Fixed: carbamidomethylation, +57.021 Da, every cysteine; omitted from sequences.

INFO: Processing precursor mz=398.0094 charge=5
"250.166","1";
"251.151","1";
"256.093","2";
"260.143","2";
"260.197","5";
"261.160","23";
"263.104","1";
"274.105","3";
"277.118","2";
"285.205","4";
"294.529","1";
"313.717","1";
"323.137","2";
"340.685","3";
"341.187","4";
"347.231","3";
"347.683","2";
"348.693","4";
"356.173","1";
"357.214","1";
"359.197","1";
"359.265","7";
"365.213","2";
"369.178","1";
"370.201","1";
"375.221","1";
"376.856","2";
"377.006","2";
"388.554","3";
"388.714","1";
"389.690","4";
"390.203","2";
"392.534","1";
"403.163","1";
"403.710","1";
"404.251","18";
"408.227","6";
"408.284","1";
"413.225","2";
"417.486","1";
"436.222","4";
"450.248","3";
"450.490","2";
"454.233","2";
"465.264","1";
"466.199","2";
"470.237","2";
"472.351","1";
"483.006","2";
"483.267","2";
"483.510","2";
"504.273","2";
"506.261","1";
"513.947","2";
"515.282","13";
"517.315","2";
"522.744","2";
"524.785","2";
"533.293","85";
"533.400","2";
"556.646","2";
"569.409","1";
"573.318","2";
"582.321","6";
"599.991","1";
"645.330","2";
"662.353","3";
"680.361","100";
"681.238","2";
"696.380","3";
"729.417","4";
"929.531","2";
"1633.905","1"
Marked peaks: 357.214 = y3-H2O; 365.213 = y6++; 375.221 = y3; 388.554 = y10+++; 465.264 = y8++; 504.273 = y4; 524.785 = y9-H2O++; 573.318 = y10-H2O++; 582.321 = y10++; 599.991 = y15+++; 696.380 = y12++; 729.417 = y6; 929.531 = y8
Shortlist: {"GMMKFDIPHSLPKEEVK": 0.90}
Error: -0.4 ppm; From protein: Polyhydroxyalkanoic acid system protein (MXAN_4137, Q1D4W1); Location: 2-18; Protein's organism: Myxococcus xanthus; Order not fixed by the main ion series: G1-M2, M3-F5, D6-I7, P8-H9, S10-L11, P12-K13, E15-K17

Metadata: The sample derives from Myxococcus xanthus DK 1622. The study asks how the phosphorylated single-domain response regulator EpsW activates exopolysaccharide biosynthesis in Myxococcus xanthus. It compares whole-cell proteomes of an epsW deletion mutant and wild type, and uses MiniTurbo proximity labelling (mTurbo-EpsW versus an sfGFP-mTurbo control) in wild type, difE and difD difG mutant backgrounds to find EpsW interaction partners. The sample: strain: DK1622 background; material: cells. The enzyme used for digestion was trypsin. Mass spectrometer Orbitrap Exploris 480, fragmentation HCD.